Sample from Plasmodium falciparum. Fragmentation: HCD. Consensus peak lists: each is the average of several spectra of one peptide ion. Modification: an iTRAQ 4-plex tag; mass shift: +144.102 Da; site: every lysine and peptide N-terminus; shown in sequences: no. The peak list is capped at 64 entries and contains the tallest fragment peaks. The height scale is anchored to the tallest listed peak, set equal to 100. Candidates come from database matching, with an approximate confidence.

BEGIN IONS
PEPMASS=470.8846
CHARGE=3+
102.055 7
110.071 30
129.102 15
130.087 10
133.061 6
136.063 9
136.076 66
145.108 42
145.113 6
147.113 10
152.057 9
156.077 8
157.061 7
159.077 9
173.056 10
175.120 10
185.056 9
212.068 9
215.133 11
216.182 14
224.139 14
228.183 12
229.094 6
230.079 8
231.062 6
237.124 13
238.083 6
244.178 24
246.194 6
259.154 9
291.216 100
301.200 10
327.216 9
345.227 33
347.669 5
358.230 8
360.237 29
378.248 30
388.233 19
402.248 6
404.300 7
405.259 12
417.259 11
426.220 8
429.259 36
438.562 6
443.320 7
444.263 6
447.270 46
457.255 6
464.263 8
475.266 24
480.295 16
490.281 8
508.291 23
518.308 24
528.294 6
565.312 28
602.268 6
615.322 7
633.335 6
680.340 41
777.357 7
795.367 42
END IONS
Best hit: VTYGDDAS(+79.97)SK
Estimated confidence: 65%
Competing matches: VTYGDDASS(+79.97)K - 35%
Peak annotations, assuming the first: 136.076 imm(Y); 145.108 cleaved tag; 173.056 GD internal; 216.182 a1; 224.139 y3-98^2; 231.062 DD internal; 244.178 b1; 291.216 y1; 327.216 b2-18; 345.227 b2; 360.237 y2-18; 378.248 y2; 447.270 y3-98; 480.295 a3; 490.281 b3-18; 508.291 b3; 518.308 y4-98; 565.312 b4; 633.335 y5-98; 680.340 b5; 777.357 b6-18; 795.367 b6